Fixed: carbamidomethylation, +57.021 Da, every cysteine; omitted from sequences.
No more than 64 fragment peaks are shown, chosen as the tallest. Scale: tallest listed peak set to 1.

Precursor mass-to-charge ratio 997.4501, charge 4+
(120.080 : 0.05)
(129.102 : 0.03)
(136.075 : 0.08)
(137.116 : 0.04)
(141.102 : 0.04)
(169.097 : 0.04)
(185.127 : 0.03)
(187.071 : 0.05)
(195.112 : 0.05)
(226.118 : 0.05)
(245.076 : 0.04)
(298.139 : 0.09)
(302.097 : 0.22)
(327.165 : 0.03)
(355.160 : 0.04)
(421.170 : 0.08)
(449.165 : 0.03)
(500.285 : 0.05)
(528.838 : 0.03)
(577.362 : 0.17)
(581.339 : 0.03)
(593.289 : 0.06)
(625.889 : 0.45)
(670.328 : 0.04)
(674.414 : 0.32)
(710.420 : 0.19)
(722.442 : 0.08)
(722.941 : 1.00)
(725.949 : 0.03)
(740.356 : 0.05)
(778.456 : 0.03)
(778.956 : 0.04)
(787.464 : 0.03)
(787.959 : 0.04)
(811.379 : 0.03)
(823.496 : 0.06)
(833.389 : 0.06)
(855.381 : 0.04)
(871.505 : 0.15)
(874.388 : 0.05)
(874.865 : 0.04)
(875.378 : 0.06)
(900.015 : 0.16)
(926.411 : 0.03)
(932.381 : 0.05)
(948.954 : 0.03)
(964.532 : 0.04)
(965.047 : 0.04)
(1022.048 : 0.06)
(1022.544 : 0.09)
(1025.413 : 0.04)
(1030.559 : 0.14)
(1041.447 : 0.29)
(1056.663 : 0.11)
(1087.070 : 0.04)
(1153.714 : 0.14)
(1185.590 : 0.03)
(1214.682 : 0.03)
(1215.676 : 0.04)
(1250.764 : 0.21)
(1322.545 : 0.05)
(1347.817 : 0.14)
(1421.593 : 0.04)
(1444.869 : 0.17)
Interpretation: ADDFPVR(+10)DDPS(ph)DVT(ph)DEDEGPAEPPPPPK(+8)LPLPAFR(+10)
Match confidence: confident
Monoisotopic mass: 3985.7695 Da | Precursor error: +0.5 ppm | Share of listed intensity explained: 83% | Observed mass: 3985.771 Da
Identified fragments:
- y1, 185.127
- y4, 500.285
- y6, 710.420
- y7, 823.496
- y9, 1056.663
- y9(2+), 528.838
- y10, 1153.714
- y10(2+), 577.362
- y11, 1250.764
- y11(2+), 625.889
- y12, 1347.817
- y12(2+), 674.414
- y13, 1444.869
- y13(2+), 722.941
- y14(2+), 787.464
- y16(2+), 871.505
- y16(3+), 581.339
- y17(2+), 900.015
- y18(2+), 964.532
- y19(2+), 1022.048
- b2, 187.071
- b3, 302.097
- b4, 449.165
- b8, 926.411
- b9, 1041.447
- y14-H2O(2+), 778.456
- y14-NH3(2+), 778.956
- y22-H3PO4(2+), 1185.590
- b12-H3PO4, 1322.545
- a4, 421.170
- internal PA-CO, 141.102
- internal PA, 169.097
- internal PP, 195.112
- internal GPA, 226.118
- internal DE, 245.076
- internal PAE, 298.139
- internal EGPA, 355.160
- internal PVR(+10)DD, 593.289
- imm. F, 120.080
- y14(2+)+i, 787.959
- y18(2+)+i, 965.047
- y19(2+)+i, 1022.544

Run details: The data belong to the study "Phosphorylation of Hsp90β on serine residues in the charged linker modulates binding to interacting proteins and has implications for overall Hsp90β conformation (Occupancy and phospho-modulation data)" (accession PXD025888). Sample from Homo sapiens. The measurements were made on Orbitrap Fusion.